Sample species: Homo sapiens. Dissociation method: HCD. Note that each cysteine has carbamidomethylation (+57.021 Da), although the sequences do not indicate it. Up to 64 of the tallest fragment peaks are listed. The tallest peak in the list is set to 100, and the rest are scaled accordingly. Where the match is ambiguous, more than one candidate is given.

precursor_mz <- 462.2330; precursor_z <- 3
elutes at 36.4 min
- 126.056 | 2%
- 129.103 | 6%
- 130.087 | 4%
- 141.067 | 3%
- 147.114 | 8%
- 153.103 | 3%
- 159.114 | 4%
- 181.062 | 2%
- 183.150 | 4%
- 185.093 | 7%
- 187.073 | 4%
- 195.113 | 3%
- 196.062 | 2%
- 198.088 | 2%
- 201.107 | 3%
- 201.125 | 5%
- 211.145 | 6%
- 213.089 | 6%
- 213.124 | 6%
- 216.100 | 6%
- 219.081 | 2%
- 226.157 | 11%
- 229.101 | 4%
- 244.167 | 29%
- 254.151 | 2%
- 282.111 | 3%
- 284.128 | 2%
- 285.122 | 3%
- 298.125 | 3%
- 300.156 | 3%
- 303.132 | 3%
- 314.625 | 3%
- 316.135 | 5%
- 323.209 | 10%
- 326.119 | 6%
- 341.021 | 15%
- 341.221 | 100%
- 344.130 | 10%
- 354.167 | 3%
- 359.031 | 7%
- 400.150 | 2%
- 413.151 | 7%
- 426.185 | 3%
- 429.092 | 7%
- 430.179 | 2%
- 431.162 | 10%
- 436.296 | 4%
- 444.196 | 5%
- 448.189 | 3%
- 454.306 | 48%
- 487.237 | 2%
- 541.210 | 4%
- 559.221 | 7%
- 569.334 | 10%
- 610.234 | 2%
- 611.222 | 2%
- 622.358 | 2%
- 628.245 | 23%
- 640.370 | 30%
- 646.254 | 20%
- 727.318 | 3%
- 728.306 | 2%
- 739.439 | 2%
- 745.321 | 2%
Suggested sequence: DPMSQSVADLPPK (99%)
Calculated monoisotopic mass: 1383.6704 Da
Precursor error: +4.9 ppm
Bond coverage: 11 of 12
Protein: G protein-activated inward rectifier potassium channel 1 (KCNJ3, P48549)
Position in protein: 461-473
Organism: Homo sapiens
Observed mass: 1383.677 Da
Fragment matches: {"y1-H2O": 129.103, "y1-NH3": 130.087, "y1": 147.114, "internal-LP-CO": 183.150, "a2": 185.093, "internal-AD": 187.073, "internal-PP": 195.113, "internal-SQ-H2O": 198.088, "internal-PM-CO": 201.107, "internal-LP": 211.145, "b2": 213.089, "internal-SQ": 216.100, "internal-MS": 219.081, "y2-H2O": 226.157, "internal-PM": 229.101, "y2": 244.167, "internal-SQS-H2O": 285.122, "internal-ADL": 300.156, "internal-SQS": 303.132, "a3": 316.135, "y3-H2O": 323.209, "b3-H2O": 326.119, "y3": 341.221, "b3": 344.130, "b4-H2O": 413.151, "b4": 431.162, "y4-H2O": 436.296, "internal-PMSQ": 444.196, "y4": 454.306, "b5-H2O": 541.210, "b5": 559.221, "y5": 569.334, "y6-H2O": 622.358, "b6-H2O": 628.245, "y6": 640.370, "b6": 646.254, "b7-H2O": 727.318, "y7": 739.439, "b7": 745.321}